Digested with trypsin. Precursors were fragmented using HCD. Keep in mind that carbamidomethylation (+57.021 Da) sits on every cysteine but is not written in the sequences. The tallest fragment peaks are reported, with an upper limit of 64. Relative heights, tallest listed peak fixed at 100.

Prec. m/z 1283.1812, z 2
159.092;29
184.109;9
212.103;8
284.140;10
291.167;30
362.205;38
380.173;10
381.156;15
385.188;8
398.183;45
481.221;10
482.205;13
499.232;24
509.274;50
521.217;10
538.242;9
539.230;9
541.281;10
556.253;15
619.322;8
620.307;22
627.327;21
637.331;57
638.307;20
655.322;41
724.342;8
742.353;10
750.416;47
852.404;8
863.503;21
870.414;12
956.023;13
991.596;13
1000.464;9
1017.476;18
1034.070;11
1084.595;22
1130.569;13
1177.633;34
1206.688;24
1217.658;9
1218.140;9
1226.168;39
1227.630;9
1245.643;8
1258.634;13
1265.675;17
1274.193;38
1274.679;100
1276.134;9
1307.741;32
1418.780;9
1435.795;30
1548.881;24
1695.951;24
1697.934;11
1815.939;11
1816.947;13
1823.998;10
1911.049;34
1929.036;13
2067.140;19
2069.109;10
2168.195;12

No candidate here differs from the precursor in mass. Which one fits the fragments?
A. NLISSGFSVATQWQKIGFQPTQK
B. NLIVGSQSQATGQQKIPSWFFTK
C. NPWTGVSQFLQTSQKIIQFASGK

Answer C: NPWTGVSQFLQTSQKIIQFASGK. Count the b and y ions that match: 1 for A, 1 for B and 33 for C.

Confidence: confident
Fragment assignments:
291.17 y3
362.21 y4
509.27 y5
637.33 y6
750.42 y7
863.50 y8
991.60 y9
1206.69 y11
1307.74 y12
1435.80 y13
1548.88 y14
1695.95 y15
1824.00 y16
1911.05 y17
956.02 y17++
2067.14 y19
1034.07 y19++
2168.20 y20
1084.60 y20++
1177.63 y21++
1226.17 y22++
212.10 b2
398.18 b3
499.23 b4
556.25 b5
655.32 b6
742.35 b7
870.41 b8
1017.48 b9
1130.57 b10
1258.63 b11
1815.94 b16
1929.04 b17
619.32 y6-H2O
620.31 y6-NH3
1418.78 y13-NH3
1217.66 y22-NH3++
380.17 b3-H2O
381.16 b3-NH3
481.22 b4-H2O
482.21 b4-NH3
538.24 b5-H2O
539.23 b5-NH3
724.34 b7-H2O
852.40 b8-H2O
1000.46 b9-NH3
184.11 a2
627.33 a6
1274.68 precursor-NH3++
284.14 int(PW)
385.19 int(PWT)
541.28 int(PWTGV)
159.09 W immonium
1816.95 b16 iso1